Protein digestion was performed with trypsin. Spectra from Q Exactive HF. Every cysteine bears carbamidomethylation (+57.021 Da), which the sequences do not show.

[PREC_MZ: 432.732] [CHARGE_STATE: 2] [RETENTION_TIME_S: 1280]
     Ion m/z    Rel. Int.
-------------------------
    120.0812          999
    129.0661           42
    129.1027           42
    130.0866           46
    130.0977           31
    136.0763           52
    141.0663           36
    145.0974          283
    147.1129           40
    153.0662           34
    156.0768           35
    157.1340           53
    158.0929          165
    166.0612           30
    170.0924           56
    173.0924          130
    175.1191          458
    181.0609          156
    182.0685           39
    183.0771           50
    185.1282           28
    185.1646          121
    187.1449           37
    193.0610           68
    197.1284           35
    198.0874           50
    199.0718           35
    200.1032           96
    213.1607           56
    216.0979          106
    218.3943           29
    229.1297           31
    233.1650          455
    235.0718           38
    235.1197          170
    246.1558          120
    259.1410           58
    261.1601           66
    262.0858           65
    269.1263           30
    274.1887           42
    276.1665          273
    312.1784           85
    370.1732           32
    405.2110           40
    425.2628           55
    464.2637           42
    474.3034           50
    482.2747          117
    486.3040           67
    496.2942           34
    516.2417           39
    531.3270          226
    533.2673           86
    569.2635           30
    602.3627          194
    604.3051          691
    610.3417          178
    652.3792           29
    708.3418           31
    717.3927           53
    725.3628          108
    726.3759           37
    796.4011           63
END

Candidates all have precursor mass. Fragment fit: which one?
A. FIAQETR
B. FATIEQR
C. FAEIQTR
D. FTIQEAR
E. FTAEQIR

Best fit: A
b and y ions with a match: 7 for A, 2 for B, 3 for C, 3 for D and 2 for E.

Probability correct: 0.99
Identified fragments: 120.08 (immonium F), 157.13 (internal IA-CO), 158.09 (y1-NH3), 175.12 (y1), 185.13 (internal IA), 200.10 (internal AQ), 233.17 (a2), 259.14 (y2-NH3), 261.16 (b2), 276.17 (y2), 405.21 (y3), 516.24 (y4-NH3), 533.27 (y4), 604.31 (y5), 717.39 (y6)